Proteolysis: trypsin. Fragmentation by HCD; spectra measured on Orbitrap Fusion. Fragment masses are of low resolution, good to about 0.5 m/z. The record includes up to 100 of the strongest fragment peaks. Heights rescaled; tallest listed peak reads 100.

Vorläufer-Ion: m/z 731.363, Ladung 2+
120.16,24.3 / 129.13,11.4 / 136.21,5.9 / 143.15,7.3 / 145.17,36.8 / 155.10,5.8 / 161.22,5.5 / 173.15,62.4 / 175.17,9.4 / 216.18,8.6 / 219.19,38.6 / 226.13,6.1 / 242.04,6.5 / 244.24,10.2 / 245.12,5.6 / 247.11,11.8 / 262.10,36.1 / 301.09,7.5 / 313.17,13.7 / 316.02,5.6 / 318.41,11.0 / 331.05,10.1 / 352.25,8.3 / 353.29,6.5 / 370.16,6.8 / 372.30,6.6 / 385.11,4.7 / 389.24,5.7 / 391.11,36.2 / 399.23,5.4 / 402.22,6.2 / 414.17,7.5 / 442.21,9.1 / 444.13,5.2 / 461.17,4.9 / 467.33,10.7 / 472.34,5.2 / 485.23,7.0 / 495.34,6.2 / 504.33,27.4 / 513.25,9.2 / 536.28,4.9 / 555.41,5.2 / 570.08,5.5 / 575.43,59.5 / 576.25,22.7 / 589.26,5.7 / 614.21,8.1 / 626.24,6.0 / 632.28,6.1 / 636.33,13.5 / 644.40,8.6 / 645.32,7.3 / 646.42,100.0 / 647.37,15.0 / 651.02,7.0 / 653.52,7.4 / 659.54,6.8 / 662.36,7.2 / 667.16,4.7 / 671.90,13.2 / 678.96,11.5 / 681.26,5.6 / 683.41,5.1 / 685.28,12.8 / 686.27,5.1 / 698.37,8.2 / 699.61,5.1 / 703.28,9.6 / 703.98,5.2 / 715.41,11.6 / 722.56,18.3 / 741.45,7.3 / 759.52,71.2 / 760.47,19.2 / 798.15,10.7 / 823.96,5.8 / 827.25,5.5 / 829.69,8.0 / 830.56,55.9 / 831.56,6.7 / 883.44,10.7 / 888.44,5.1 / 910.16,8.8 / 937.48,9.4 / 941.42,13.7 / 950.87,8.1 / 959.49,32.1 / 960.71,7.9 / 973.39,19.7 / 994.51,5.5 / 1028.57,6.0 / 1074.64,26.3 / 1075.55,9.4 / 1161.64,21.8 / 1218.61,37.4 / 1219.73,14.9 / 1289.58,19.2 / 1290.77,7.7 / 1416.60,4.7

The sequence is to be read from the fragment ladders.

The precursor ion (m/z 731.363, charge 2+) has a neutral mass of 1460.711 Da.

y series, read from the C-terminus, starting from water plus a proton (19.018):
y1 175.17: +156.15 = R
y2 262.10: +86.93 = S
y3 391.11: +129.01 = E
y4 504.33: +113.22 = L/I
y5 575.43: +71.10 = A
y6 646.42: +70.99 = A
y7 759.52: +113.10 = L/I
y8 830.56: +71.04 = A
y9 959.49: +128.93 = E
y10 1074.64: +115.15 = D
y11 1161.64: +87.00 = S
y12 1218.61: +56.97 = G
y13 1289.58: +70.97 = A
Intact peptide (MH+) less the final y ion: 172.14 = maybe A + T, or D + G; order not shown

b ladder, starting at 1.007 for a proton, read from the N-terminus:
b2 173.15: +172.14 = maybe A + T, or D + G; order not shown
b? 301.09: +127.94 = maybe K/Q, or A + G; order not shown
b? 632.28: +331.19 = residues not identified by this step
b? 703.28: +71.00 = A

These singly charged ions give only part of the sequence: [172.14 Da]AGSDEALAALESR. Leu and Ile weigh the same, so both are written L.

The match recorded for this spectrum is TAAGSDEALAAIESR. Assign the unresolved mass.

172.14 = TA (calculated 172.085)
Total: 1460.711 Da calculated, 1460.711 Da from the precursor.

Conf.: very strong, 99%
Annotation: 175.17 y1+, 262.10 y2+, 391.11 y3+, 504.33 y4+, 575.43 y5+, 646.42 y6+, 759.52 y7+, 830.56 y8+, 959.49 y9+, 1074.64 y10+, 1161.64 y11+, 1218.61 y12+, 1289.58 y13+, 173.15 b2+, 301.09 b4+, 632.28 b7+, 703.28 b8+, 741.45 y7-H2O+, 636.33 y13-H2O++, 671.90 y14-H2O++, 155.10 b2-H2O+, 226.13 b3-H2O+, 370.16 b5-H2O+, 485.23 b6-H2O+, 614.21 b7-H2O+, 685.28 b8-H2O+, 145.17 a2+, 216.18 a3+, 244.24 b3+ or y2-H2O+, 722.56 precursor-H2O++, 576.25 y5+ iso1, 647.37 y6+ iso1, 686.27 b8-H2O+ iso1, 760.47 y7+ iso1, 831.56 y8+ iso1, 1075.55 y10+ iso1, 1219.73 y12+ iso1, 1290.77 y13+ iso1